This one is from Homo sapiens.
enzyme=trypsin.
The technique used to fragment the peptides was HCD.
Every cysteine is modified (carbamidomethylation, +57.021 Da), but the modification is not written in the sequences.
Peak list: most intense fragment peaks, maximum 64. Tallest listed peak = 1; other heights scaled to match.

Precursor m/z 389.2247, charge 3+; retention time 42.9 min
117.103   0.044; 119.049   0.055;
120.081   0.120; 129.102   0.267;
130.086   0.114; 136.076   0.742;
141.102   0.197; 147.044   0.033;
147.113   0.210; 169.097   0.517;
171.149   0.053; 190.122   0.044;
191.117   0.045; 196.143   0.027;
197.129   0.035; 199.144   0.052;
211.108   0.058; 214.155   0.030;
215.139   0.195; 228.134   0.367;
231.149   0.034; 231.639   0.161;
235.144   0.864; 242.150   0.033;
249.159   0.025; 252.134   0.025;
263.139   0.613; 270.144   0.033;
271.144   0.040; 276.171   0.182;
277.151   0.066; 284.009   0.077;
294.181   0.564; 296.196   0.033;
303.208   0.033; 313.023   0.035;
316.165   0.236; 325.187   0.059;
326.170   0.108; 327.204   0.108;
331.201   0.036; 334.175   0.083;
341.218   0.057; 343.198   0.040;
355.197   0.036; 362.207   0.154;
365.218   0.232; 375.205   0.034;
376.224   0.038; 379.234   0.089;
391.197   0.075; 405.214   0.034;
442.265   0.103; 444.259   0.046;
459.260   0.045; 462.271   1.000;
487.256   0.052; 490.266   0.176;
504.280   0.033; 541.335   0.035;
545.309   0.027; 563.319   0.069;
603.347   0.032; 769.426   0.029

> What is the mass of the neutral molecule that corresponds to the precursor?
Applying (m/z − 1.00728) × 3 yields 1164.652 Da.

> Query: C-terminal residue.
K = lysine.

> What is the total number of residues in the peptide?
10 residues in total.

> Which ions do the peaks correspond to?
y1 +K at 147.113, y2 +F at 294.181, y3 +A at 365.218, y4 +P at 462.271, y4^2+ at 231.639, y5 +T at 563.319, b2 +YV at 263.139, b3 +V at 362.207, b4 +Q at 490.266, b5 +I at 603.347, y1-H2O at 129.102, y1-NH3 at 130.086, y2-H2O at 276.171, y2-NH3 at 277.151, y4-H2O at 444.259, y5-H2O at 545.309, a2 at 235.144, PA-CO internal at 141.102, PA internal at 169.097, VV-CO internal at 171.149, IT-H2O internal at 197.129, VV internal at 199.144, QI-CO internal at 214.155, IT internal at 215.139, VQ internal at 228.134, QI internal at 242.150, TPA-H2O internal at 252.134, TPA internal at 270.144, PAF internal at 316.165, QIT-H2O internal at 325.187, VVQ internal at 327.204, VQI internal at 341.218, QIT internal at 343.198, VQIT internal at 442.265, F immonium at 120.081, Y immonium at 136.076

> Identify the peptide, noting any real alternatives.
YVVQITPAFK
How sure: 0.99